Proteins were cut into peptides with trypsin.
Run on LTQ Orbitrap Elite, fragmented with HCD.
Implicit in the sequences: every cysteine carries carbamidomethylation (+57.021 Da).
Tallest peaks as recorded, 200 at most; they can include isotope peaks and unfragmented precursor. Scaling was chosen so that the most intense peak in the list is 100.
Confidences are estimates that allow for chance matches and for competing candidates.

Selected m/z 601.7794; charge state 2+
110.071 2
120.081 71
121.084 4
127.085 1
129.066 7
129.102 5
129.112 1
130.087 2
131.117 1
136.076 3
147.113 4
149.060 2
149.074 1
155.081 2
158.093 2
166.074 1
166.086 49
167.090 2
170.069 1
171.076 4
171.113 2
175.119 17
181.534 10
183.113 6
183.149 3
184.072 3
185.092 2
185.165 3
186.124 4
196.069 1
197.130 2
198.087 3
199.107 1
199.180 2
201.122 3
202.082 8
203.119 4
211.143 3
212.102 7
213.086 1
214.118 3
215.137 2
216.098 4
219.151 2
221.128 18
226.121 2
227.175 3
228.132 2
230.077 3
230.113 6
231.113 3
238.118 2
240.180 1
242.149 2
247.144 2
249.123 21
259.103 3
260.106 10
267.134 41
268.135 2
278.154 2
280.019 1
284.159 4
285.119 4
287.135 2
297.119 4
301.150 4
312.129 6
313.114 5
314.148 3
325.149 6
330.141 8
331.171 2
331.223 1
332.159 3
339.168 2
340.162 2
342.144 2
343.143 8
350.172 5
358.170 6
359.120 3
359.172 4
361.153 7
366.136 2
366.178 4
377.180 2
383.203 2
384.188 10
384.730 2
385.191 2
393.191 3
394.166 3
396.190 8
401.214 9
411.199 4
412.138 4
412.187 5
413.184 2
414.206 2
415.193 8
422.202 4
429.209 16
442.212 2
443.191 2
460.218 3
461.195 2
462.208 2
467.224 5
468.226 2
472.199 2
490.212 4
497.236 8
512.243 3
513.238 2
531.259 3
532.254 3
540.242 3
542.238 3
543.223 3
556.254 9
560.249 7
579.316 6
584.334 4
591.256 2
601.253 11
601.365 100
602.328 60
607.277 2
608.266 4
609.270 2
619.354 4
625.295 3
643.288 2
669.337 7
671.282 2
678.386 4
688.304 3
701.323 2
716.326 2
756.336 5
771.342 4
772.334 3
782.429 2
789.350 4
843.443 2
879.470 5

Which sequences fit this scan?
AGSNVMQTFTF - 99%

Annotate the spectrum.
[(166.086, "y1"), (267.134, "y2"), (414.206, "y3"), (129.066, "b2"), (216.098, "b3"), (330.141, "b4"), (429.209, "b5"), (560.249, "b6"), (688.304, "b7"), (789.350, "b8"), (249.123, "y2-H2O"), (396.190, "y3-H2O"), (497.236, "y4-H2O"), (625.295, "y5-H2O"), (756.336, "y6-H2O"), (198.087, "b3-H2O"), (312.129, "b4-H2O"), (313.114, "b4-NH3"), (411.199, "b5-H2O"), (412.187, "b5-NH3"), (542.238, "b6-H2O"), (543.223, "b6-NH3"), (671.282, "b7-NH3"), (771.342, "b8-H2O"), (772.334, "b8-NH3"), (401.214, "a5"), (532.254, "a6"), (184.072, "int(SN-H2O)"), (186.124, "int(NV-CO)"), (202.082, "int(SN)"), (212.102, "int(QT-H2O)"), (214.118, "int(NV)"), (230.113, "int(QT)"), (259.103, "int(GSN)"), (260.106, "int(MQ)"), (301.150, "int(SNV)"), (332.159, "int(TFT-H2O)"), (343.143, "int(MQT-H2O)"), (350.172, "int(TFT)"), (358.170, "int(GSNV)"), (359.172, "int(VMQ)"), (361.153, "int(MQT)"), (377.180, "int(QTF)"), (120.081, "imm(F)"), (121.084, "imm(F) 13C"), (167.090, "y1 13C"), (268.135, "y2 13C")]

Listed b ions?
b2, b3, b4, b5, b6, b7 and b8.